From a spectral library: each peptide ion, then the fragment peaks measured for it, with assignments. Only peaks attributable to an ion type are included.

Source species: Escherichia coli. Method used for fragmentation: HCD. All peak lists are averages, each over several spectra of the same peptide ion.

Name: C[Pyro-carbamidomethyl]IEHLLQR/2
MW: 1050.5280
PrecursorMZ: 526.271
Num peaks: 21
101.071 9 imm Q
102.055 35 imm E
110.072 100 imm H
112.087 7 imm R-NH3
158.092 9 y1-NH3
175.119 60 y1
223.156 11 internal HL-CO
229.100 44 a2
249.098 11 internal EH-H2O
251.150 12 internal HL
267.109 10 internal EH
286.151 13 y2-NH3
303.177 23 y2
333.706 40 y5++
416.262 75 y3
495.202 26 a4
523.197 47 b4
529.346 80 y4
636.281 15 b5
666.405 32 y5
795.447 11 y6
Assignment confidence: 0.99

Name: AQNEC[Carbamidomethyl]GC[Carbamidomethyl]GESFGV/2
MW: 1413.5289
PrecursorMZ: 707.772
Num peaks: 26
102.055 4 imm E
118.086 15 y1
120.081 100 imm F
133.043 6 imm C(cam)
157.097 4 y2-H2O
175.107 36 y2
183.076 7 b2-NH3
187.071 6 internal GE
200.103 17 b2
205.097 13 internal FG
207.113 25 internal SF-CO
226.082 4 internal NE-H2O
235.107 14 internal SF
244.093 8 internal NE
256.092 7 internal GES-H2O
274.103 4 internal GES
292.129 5 internal SFG
314.146 7 b3
322.175 10 y3
378.090 4 internal C[Carbamidomethyl]GC[Carbamidomethyl]
443.188 10 b4
603.219 5 b5
803.245 3 b7-NH3
820.270 5 b7
1006.333 3 b9
1075.355 7 b10-H2O
Assignment confidence: 0.99

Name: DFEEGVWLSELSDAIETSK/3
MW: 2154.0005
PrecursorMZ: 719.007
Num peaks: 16
159.091 46 y3-H2O++
173.129 18 internal LS-CO
201.124 38 internal LS
217.081 16 internal SE
235.107 100 a2
263.103 31 b2
335.193 30 y3
464.235 32 y4
577.315 22 y5
648.353 29 y6
677.274 24 b6
763.380 38 y7
850.413 88 y8
863.360 17 b7
963.486 43 y9
1179.572 39 y11
Assignment confidence: 0.99

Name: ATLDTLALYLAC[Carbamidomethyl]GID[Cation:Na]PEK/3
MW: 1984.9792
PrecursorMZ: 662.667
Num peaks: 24
129.102 25 y1-H2O
130.087 23 y1-NH3
136.076 71 imm Y
145.097 48 a2
147.113 40 y1
155.082 14 b2-H2O
173.092 39 b2
187.144 54 internal TL-CO
199.108 21 internal PE-CO
201.124 14 internal LD-CO
215.139 27 internal TL
217.082 15 internal DT
227.103 29 internal PE
229.118 23 internal LD
258.145 17 y2-H2O
276.156 18 y2
312.156 28 y5++
373.208 100 y3
401.207 27 b4
911.391 18 y8
1024.473 20 y9
1187.539 30 y10
1300.625 20 y11
1371.659 20 y12
Assignment confidence: 0.99